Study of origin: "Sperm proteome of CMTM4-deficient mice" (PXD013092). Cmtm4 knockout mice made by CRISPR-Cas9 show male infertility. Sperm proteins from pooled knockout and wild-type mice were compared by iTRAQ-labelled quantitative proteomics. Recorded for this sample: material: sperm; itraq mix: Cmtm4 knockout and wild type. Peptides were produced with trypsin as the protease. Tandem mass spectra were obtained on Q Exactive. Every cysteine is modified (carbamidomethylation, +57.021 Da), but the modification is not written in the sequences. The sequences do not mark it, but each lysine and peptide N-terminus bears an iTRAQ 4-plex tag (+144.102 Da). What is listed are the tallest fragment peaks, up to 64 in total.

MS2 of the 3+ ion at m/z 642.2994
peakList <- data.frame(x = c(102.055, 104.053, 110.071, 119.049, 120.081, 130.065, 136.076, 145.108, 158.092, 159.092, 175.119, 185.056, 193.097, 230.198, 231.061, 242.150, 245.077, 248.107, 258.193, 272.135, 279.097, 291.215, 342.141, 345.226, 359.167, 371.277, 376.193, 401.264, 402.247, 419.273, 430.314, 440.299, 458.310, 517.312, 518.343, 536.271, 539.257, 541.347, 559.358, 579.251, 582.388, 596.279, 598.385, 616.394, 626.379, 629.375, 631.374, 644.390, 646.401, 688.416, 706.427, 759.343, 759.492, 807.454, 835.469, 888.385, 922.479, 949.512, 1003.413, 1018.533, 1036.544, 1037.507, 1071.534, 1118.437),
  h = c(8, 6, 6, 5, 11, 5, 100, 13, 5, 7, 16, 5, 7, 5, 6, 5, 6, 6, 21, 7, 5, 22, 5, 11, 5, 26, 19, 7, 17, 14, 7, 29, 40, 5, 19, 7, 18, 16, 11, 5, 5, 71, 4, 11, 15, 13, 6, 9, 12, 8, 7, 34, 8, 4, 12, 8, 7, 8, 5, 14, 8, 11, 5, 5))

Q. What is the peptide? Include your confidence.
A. LISWYDN[Deamidated]EYGYSNR (prob. 0.99)

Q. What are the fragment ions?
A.
102.06  immonium E
136.08  immonium Y
145.11  intact tag
158.09  y1-NH3
159.09  immonium W
175.12  y1
230.20  a1
231.06  DN[Deamidated] internal
245.08  N[Deamidated]E internal
258.19  b1
272.14  y2-NH3
279.10  YD internal
359.17  y3-NH3
371.28  b2
376.19  y3
430.31  a3
440.30  b3-H2O
458.31  b3
539.26  y4
579.25  y5-NH3
596.28  y5
616.39  a4
626.38  b4-H2O
644.39  b4
759.34  y6
807.45  b5
888.39  y7
922.48  b6
1003.41  y8
1037.51  b7
1118.44  y9

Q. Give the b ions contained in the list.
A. b1, b2, b3, b4, b5, b6 and b7.